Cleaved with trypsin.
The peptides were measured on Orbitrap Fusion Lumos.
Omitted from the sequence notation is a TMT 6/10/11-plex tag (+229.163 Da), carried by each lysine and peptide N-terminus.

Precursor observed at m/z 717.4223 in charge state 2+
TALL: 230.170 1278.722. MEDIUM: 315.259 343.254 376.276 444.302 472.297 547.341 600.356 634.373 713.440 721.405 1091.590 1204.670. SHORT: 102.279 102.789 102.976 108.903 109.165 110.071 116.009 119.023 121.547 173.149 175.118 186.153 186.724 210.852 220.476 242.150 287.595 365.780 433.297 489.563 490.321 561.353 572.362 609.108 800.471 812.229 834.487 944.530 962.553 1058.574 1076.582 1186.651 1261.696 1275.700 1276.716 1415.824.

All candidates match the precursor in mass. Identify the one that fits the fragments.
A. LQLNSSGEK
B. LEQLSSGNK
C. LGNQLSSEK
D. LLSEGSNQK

LEQLSSGNK, choice B. Number of matched b and y ions: 4 for A, 15 for B, 4 for C and 4 for D.

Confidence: high, 99%
Marked peaks:
  230.170 cleaved tag
  242.150 int. QL
  315.259 a1
  343.254 b1
  376.276 y1
  444.302 a2
  472.297 b2
  490.321 y2
  547.341 y3
  572.362 a3
  600.356 b3
  634.373 y4
  713.440 b4
  721.405 y5
  800.471 b5
  834.487 y6
  944.530 b7
  962.553 y7
  1058.574 b8
  1091.590 y8